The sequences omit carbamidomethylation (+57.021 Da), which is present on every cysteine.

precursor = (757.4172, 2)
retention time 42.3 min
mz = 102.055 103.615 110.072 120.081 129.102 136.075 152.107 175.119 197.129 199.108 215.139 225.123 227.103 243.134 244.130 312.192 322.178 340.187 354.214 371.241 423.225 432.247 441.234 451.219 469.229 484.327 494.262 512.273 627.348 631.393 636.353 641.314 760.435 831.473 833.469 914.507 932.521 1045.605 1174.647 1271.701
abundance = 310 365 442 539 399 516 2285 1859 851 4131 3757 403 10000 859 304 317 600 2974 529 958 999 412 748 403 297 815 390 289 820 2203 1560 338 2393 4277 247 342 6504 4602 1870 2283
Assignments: {"175.12": "y1 +R", "371.24": "y2 +K(cr)", "484.33": "y3 +I", "631.39": "y4 +F", "760.44": "y5 +E", "831.47": "y6 +A", "932.52": "y7 +T", "1045.61": "y8 +L", "1174.65": "y9 +E", "1271.70": "y10 +P", "636.35": "y10²⁺", "243.13": "b2 +EL", "340.19": "b3 +P", "469.23": "b4 +E", "354.21": "y2-NH3", "914.51": "y7-H2O", "627.35": "y10-H2O²⁺", "225.12": "b2-H2O", "322.18": "b3-H2O", "451.22": "b4-H2O", "102.06": "a1", "215.14": "a2", "312.19": "a3", "441.23": "a4", "199.11": "PE-CO internal", "227.10": "PE internal", "512.27": "PELTA internal", "641.31": "PELTAE internal", "120.08": "immonium F"}
Candidate: ELPELTAEFIK(cr)R, near certain
Modifications: crotonylation on K11
Precursor error: +0.7 ppm
Matched intensity: 89%
Protein's organism: Escherichia coli
Measured neutral mass: 1512.820 Da
Order not fixed by the main ion series: E1-L2

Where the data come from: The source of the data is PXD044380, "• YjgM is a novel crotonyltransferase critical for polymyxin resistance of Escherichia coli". Sample origin: Escherichia coli. Sample details: material: whole-cell protein; genotype: wild type; extract: crotonyl-lysine peptide enrichment. The peptides come from proteins digested with trypsin. Fragment spectra were generated by HCD and measured on Q Exactive.